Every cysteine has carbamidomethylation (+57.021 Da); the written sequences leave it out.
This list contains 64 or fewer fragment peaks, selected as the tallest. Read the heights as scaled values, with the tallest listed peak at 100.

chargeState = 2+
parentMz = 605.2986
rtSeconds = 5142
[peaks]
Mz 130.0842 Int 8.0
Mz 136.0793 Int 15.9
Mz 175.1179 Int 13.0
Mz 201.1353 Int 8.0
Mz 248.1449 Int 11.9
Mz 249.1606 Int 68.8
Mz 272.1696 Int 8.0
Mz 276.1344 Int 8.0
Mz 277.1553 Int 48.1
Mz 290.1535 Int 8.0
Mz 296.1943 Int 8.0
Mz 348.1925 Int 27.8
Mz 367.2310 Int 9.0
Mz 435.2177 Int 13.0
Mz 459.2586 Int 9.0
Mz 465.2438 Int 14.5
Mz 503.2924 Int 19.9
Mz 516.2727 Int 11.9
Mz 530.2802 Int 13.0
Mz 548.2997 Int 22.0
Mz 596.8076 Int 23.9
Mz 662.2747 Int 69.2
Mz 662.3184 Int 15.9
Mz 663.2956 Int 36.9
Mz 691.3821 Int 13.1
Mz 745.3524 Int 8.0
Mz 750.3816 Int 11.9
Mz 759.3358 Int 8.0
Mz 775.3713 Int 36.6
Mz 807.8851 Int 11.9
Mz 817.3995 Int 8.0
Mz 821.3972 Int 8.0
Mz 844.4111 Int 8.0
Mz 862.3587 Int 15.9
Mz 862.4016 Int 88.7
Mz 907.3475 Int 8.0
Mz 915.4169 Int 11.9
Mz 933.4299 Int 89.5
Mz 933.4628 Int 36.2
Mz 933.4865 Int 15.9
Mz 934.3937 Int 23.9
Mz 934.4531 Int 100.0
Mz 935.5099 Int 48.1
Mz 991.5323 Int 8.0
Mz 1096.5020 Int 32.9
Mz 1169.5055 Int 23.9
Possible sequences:
#1 LYASLGEWDR (very high)
Modified residues: none
Calculated mass: 1208.5826 Da
Precursor error: +0.0 ppm
Share of listed intensity explained: 42%
Bond coverage: 6 of 9
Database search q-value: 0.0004
From protein: Myoferlin (D915_000973, A0A4E0RXP6)
Protein positions: 957-966
Fragment ions:
933.4299  y8
862.4016  y7
249.1606  a2
277.1553  b2
775.3713  y6
1096.5020  y9
348.1925  b3
548.2997  b5
175.1179  y1
435.2177  b4
915.4169  y8-H2O
844.4111  y7-H2O

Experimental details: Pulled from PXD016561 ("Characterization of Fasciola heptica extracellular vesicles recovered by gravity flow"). The material is from Fasciola hepatica. The sample: material: extracellular vesicles from excretory-secretory products; time: adult stage, 5 h culture; extract: gravity flow dialysis isolation. Protein digestion was performed with trypsin.